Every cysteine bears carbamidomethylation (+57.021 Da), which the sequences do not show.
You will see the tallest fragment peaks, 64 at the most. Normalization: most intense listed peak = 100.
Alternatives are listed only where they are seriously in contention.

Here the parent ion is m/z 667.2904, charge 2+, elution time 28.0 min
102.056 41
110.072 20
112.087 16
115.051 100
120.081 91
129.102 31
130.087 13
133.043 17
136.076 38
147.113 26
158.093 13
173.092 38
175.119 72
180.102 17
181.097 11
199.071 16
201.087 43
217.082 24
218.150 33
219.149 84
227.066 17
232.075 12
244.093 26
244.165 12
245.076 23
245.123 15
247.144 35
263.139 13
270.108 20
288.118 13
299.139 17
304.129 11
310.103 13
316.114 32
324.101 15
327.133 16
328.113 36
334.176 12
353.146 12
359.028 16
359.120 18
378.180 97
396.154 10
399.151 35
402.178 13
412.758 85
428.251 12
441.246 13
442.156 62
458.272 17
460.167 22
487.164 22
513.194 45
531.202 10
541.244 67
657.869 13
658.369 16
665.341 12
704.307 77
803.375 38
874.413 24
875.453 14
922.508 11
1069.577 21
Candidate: [Carbamyl]-AEDTAVYYCAK - 99%
Mods: carbamylation on the N-terminus
Calculated monoisotopic mass: 1332.5656 Da
Mass error: +0.5 ppm
Explained intensity: 46%
Bonds covered: 10 of 10
Precursor neutral mass: 1332.566 Da
Fragment annotation:
  115.05 b(1)
  378.18 y(3)
  704.31 y(5)
  541.24 y(4)
  442.16 b(4)-H2O
  513.19 b(5)-H2O
  102.06 Imm-E
  803.38 y(6)
  136.08 Imm-Y
  218.15 y(2)
  129.10 y(1)-H2O
  244.09 b(2)
  147.11 y(1)
  874.41 y(7)
  487.16 internal YYC
  460.17 b(4)
  270.11 internal DTA-H2O
  359.12 b(3)
  133.04 Imm-C(cam)
  130.09 y(1)-NH3
  288.12 internal DTA
  334.18 internal AVY
  531.20 b(5)

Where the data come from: Species of origin: Homo sapiens. Sample conditions: material: lung tissue; clinical group: lung squamous cell carcinoma tumor; method: label-free LC-MS/MS, Q Exactive, basic reversed-phase fractionation; fraction: bRPLC fraction 12. The protease here was trypsin. The fragmentation method was HCD.